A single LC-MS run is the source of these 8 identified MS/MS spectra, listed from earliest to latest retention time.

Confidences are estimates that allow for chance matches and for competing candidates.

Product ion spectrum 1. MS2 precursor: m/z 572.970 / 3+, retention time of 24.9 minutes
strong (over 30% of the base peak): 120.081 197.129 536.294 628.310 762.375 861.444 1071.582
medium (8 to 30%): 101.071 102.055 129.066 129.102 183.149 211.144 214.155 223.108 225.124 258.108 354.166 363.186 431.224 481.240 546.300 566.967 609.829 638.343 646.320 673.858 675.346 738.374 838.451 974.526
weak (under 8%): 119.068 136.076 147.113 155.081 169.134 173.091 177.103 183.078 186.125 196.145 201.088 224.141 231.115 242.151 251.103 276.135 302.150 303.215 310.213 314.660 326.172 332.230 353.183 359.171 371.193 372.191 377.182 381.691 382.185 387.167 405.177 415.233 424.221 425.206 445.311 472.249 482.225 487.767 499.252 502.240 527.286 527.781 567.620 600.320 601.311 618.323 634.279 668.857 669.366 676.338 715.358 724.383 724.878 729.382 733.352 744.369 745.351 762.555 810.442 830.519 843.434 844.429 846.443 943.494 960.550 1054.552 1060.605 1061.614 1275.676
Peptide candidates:
- QIEAGFPIVSENERK [99%]
Order not fixed by the main ion series: Q1-I2, N12-E13
Ions assigned: 147.113: y1; 303.215: y2; 546.300: y4; 675.346: y5; 762.375: y6; 381.691: y6(2+); 861.444: y7; 431.224: y7(2+); 974.526: y8; 487.767: y8(2+); 1071.582: y9; 536.294: y9(2+); 609.829: y10(2+); 1275.676: y11; 638.343: y11(2+); 673.858: y12(2+); 738.374: y13(2+); 242.151: b2; 371.193: b3; 499.252: b5; 646.320: b6; 129.102: y1-H2O; 415.233: y3-NH3; 744.369: y6-H2O; 745.351: y6-NH3; 843.434: y7-H2O; 1054.552: y9-NH3; 527.286: y9-H2O(2+); 527.781: y9-NH3(2+); 601.311: y10-NH3(2+); 224.141: b2-H2O; 225.124: b2-NH3; 353.183: b3-H2O; 354.166: b3-NH3; 424.221: b4-H2O; 425.206: b4-NH3; 481.240: b5-H2O; 482.225: b5-NH3; 628.310: b6-H2O; 838.451: b8-H2O; 101.071: a1; 214.155: a2; 618.323: a6; 566.967: p-H2O(3+); 129.066: AG internal; 173.091: EA-CO internal; 183.078: EA-H2O internal; 183.149: PI-CO internal; 201.088: EA internal; 211.144: PI internal; 258.108: EAG internal; 276.135: AGF internal; 302.150: GFP internal; 310.213: PIV internal; 405.177: EAGF internal; 102.055: imm E; 120.081: imm F

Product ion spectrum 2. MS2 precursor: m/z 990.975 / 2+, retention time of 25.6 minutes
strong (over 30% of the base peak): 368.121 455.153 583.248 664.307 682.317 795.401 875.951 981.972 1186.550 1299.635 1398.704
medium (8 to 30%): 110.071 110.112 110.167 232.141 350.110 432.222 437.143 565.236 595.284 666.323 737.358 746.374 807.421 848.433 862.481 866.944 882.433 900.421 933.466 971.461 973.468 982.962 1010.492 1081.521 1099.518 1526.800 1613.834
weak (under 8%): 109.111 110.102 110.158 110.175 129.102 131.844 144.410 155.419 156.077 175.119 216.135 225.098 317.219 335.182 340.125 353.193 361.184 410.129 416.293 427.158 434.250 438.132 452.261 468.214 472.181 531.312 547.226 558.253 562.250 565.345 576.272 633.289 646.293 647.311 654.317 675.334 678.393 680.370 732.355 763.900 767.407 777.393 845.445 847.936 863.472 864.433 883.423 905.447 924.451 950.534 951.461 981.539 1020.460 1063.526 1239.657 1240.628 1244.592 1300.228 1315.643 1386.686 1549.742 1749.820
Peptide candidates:
- DDHSKVISQAYAAYAEGR [99%]
Order not fixed by the main ion series: none
Ions assigned: 175.119: y1; 232.141: y2; 361.184: y3; 432.222: y4; 595.284: y5; 666.323: y6; 737.358: y7; 900.421: y8; 971.461: y9; 1099.518: y10; 1186.550: y11; 1299.635: y12; 1398.704: y13; 1526.800: y14; 763.900: y14(2+); 1613.834: y15; 807.421: y15(2+); 875.951: y16(2+); 933.466: y17(2+); 368.121: b3; 455.153: b4; 583.248: b5; 682.317: b6; 795.401: b7; 882.433: b8; 1010.492: b9; 1081.521: b10; 1244.592: b11; 1549.742: b14; 1749.820: b16; 866.944: y16-H2O(2+); 924.451: y17-H2O(2+); 350.110: b3-H2O; 437.143: b4-H2O; 565.236: b5-H2O; 664.307: b6-H2O; 777.393: b7-H2O; 1063.526: b10-H2O; 340.125: a3; 427.158: a4; 767.407: a7; 981.972: p-H2O(2+); 216.135: SK internal; 225.098: HS internal; 335.182: HSK-H2O internal; 353.193: HSK internal; 452.261: HSKV internal; 110.071: imm H

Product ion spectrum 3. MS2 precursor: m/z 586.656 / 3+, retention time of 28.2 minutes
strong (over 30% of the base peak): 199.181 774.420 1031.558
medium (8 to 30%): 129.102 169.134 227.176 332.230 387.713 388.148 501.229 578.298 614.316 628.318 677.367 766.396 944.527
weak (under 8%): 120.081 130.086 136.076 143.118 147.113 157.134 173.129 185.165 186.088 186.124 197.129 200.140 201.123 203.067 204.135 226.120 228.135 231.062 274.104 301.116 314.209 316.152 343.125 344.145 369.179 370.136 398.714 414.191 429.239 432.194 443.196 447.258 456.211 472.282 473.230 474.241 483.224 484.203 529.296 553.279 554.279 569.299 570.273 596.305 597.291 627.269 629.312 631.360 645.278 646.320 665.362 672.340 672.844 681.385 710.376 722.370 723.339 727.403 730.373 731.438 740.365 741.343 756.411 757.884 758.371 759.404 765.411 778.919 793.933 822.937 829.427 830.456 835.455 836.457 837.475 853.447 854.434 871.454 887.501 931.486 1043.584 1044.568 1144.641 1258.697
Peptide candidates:
- LLSDANISGIPVMDGKK [99%]
Order not fixed by the main ion series: G15-K16
Ions assigned: 147.113: y1; 332.230: y3; 447.258: y4; 578.298: y5; 677.367: y6; 774.420: y7; 387.713: y7(2+); 887.501: y8; 944.527: y9; 1031.558: y10; 1144.641: y11; 1258.697: y12; 665.362: y13(2+); 766.396: y15(2+); 822.937: y16(2+); 227.176: b2; 314.209: b3; 429.239: b4; 614.316: b6; 727.403: b7; 871.454: b9; 129.102: y1-H2O; 130.086: y1-NH3; 756.411: y7-H2O; 757.884: y15-NH3(2+); 596.305: b6-H2O; 597.291: b6-NH3; 710.376: b7-NH3; 853.447: b9-H2O; 854.434: b9-NH3; 199.181: a2; 169.134: PV-CO internal; 173.129: LS-CO internal; 186.088: AN internal; 186.124: GK internal; 197.129: PV internal; 200.140: NI-CO internal; 201.123: LS internal; 203.067: SD internal; 228.135: NI internal; 274.104: SDA internal; 301.116: DAN internal; 316.152: LSD internal; 388.148: SDAN internal; 432.194: MDGK internal; 443.196: PVMD internal; 628.318: PVMDGK internal

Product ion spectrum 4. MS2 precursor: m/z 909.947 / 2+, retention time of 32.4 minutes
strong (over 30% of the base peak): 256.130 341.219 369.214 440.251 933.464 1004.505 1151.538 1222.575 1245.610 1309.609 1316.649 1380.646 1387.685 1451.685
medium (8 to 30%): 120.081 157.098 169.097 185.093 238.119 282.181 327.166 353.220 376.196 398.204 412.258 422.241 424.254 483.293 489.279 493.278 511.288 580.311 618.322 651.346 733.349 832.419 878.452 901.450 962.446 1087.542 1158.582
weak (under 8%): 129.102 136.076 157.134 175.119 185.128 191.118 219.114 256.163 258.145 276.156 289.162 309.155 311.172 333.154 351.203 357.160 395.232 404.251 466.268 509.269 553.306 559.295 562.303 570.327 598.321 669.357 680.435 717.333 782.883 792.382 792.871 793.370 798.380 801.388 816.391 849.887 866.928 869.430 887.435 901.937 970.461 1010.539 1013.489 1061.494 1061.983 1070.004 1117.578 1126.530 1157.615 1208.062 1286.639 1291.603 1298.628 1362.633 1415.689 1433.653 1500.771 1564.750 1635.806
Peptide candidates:
- FANAEEFSQFMIKEK [90%]
Order not fixed by the main ion series: F1-A2, S8-I12, E14-K15
Ions assigned: 276.156: y2; 404.251: y3; 1010.539: y8; 1157.615: y9; 1286.639: y10; 1415.689: y11; 219.114: b2; 333.154: b3; 129.102: y1-H2O; 258.145: y2-H2O; 792.382: y13-NH3(2+); 191.118: a2; 120.081: imm F
Likely interfering peptide: SPAIAASAM[Oxidation]ATVDELSGGR, charge 2, m/z 910.44; its peaks: 175.119: y1; 185.093: b2; 256.130: b3; 289.162: y3; 369.214: b4; 376.196: y4; 440.251: b5; 489.279: y5; 511.288: b6; 598.321: b7; 618.322: y6; 669.357: b8; 733.349: y7; 816.391: b9; 832.419: y8; 887.435: b10; 933.464: y9; 1004.505: y10; 1087.542: b12; 1151.538: y11; 1222.575: y12; 1309.609: y13; 1380.646: y14; 1451.685: y15; 1635.806: y17

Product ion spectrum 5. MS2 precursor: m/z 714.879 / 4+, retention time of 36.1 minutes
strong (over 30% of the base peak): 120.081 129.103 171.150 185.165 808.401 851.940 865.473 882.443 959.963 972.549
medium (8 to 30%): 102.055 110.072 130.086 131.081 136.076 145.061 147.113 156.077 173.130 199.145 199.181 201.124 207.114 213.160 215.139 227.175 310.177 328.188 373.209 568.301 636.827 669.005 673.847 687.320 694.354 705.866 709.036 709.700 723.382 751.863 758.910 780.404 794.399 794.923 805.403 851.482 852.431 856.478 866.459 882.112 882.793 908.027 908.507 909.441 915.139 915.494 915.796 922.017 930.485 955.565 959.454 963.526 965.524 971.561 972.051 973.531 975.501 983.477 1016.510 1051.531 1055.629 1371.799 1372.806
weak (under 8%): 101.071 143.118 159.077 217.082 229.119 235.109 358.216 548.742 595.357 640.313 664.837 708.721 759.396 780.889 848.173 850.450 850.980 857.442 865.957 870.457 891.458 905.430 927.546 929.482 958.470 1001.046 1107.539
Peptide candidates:
- IVDEVAKEIEGIEVVHINVMEHPEK [90%]
Order not fixed by the main ion series: E4-K7, E8-I9, G11-I12, E13-I17, N18-H22, P23-E24
Ions assigned: 147.113: y1; 373.209: y3; 983.477: y8; 780.889: y13(2+); 865.957: y15(2+); 930.485: y16(2+); 1051.531: y18(2+); 882.112: y23(3+); 915.139: y24(3+); 213.160: b2; 328.188: b3; 129.103: y1-H2O; 130.086: y1-NH3; 857.442: y15-NH3(2+); 310.177: b3-H2O; 866.459: b8-H2O; 185.165: a2; 102.055: imm E; 110.072: imm H; 882.443: y23(3+) iso1

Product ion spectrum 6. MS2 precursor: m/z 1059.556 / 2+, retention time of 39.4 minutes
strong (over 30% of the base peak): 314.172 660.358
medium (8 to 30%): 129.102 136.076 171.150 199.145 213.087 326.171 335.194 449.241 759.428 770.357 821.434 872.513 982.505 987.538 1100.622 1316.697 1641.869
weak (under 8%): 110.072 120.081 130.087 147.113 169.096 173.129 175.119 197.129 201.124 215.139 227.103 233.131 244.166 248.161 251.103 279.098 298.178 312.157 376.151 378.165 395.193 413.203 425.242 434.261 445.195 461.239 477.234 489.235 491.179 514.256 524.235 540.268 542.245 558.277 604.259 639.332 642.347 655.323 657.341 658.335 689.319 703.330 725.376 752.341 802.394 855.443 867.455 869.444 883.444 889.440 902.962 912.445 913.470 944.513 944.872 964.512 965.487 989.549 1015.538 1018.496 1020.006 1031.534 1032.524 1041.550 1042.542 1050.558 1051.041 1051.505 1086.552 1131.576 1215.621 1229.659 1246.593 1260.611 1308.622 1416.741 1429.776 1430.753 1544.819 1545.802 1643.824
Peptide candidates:
- VVDYPDISEIDLVPEVSTK [99%]
Order not fixed by the main ion series: P14-E15
Ions assigned: 147.113: y1; 248.161: y2; 335.194: y3; 434.261: y4; 660.358: y6; 759.428: y7; 872.513: y8; 987.538: y9; 1100.622: y10; 1229.659: y11; 1316.697: y12; 1429.776: y13; 1544.819: y14; 1641.869: y15; 821.434: y15(2+); 902.962: y16(2+); 199.145: b2; 314.172: b3; 477.234: b4; 689.319: b6; 802.394: b7; 889.440: b8; 1246.593: b11; 129.102: y1-H2O; 130.087: y1-NH3; 642.347: y6-H2O; 171.150: a2; 449.241: a4; 1051.041: p-NH3(2+); 173.129: IS-CO internal; 197.129: VP internal; 201.124: IS internal; 213.087: PD internal; 227.103: PE internal; 251.103: DY-CO internal; 279.098: DY internal; 326.171: PDI internal; 376.151: DYP internal; 378.165: VDY internal; 413.203: PDIS internal; 425.242: DLVP internal; 445.195: DISE internal; 489.235: YPDI internal; 491.179: DYPD internal; 514.256: PEVST internal; 542.245: PDISE internal; 136.076: imm Y

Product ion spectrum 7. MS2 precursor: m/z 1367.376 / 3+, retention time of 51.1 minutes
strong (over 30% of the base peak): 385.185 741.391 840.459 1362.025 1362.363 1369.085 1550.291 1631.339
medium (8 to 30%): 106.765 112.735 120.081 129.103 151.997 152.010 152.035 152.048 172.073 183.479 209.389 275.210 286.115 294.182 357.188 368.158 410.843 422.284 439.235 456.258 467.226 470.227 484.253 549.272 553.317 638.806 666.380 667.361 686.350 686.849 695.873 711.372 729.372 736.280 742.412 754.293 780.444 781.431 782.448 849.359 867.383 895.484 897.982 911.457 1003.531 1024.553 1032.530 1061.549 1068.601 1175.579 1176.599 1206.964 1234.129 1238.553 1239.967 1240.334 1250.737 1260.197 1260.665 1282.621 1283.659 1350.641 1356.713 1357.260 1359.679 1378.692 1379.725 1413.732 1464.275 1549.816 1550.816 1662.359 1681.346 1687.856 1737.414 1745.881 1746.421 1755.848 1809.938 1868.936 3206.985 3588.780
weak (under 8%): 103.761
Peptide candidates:
- NGNVVKEVYGDTIFVNAEINESLESELLKDLNMKFK [90%]
Order not fixed by the main ion series: N1-G2, K6-E7, G10-D11, I13-E21, S22-K29, F35-K36
Ions assigned: 294.182: y2; 422.284: y3; 553.317: y4; 667.361: y5; 780.444: y6; 895.484: y7; 897.982: y15(2+); 172.073: b2; 286.115: b3; 385.185: b4; 484.253: b5; 741.391: b7; 840.459: b8; 1003.531: b9; 1175.579: b11; 638.806: b12(2+); 129.103: y1-H2O; 439.235: y7-H2O(2+); 368.158: b4-NH3; 467.226: b5-NH3; 686.350: b13-H2O(2+); 686.849: b13-NH3(2+); 357.188: a4; 456.258: a5; 120.081: imm F

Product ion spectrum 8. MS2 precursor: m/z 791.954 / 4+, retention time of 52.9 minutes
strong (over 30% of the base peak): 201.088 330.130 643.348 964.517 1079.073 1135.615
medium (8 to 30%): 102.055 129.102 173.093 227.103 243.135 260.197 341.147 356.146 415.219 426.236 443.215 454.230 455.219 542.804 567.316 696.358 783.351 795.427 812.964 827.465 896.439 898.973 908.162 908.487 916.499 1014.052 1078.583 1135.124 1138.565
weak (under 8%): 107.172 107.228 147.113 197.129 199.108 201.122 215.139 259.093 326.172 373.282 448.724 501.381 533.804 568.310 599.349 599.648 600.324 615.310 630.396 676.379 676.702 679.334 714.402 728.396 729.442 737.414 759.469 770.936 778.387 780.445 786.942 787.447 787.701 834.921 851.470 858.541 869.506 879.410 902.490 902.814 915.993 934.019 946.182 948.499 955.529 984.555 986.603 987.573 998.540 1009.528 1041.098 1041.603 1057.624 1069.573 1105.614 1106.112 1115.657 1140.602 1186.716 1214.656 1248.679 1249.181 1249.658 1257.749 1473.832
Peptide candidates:
- RLSEELVKELTELPVEELAEKVIAGEIK [90%]
Order not fixed by the main ion series: R1-E5, P14-L18, E20-K21, V22-E26
Ions assigned: 147.113: y1; 260.197: y2; 729.442: y7; 986.603: y9; 1057.624: y10; 812.964: y15(2+); 869.506: y16(2+); 934.019: y17(2+); 984.555: y18(2+); 1041.098: y19(2+); 1105.614: y20(2+); 737.414: y20(3+); 615.310: b5; 728.396: b6; 827.465: b7; 542.804: b9(2+); 599.349: b10(2+); 714.402: b12(2+); 770.936: b13(2+); 129.102: y1-H2O; 533.804: b9-H2O(2+); 787.447: p-H2O(4+); 787.701: p-NH3(4+); 102.055: imm E; 1041.603: y19(2+) iso1; 1106.112: y20(2+) iso1

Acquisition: Species listed for the study: Nitratidesulfovibrio vulgaris str. Hildenborough and Methanococcus maripaludis S2. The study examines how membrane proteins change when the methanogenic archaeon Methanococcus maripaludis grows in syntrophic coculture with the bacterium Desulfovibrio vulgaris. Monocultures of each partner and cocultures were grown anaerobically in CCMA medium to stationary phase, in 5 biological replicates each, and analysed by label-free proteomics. Proteolytic enzyme: trypsin. The instrument in this experiment was Orbitrap Exploris 480; ions were fragmented by HCD.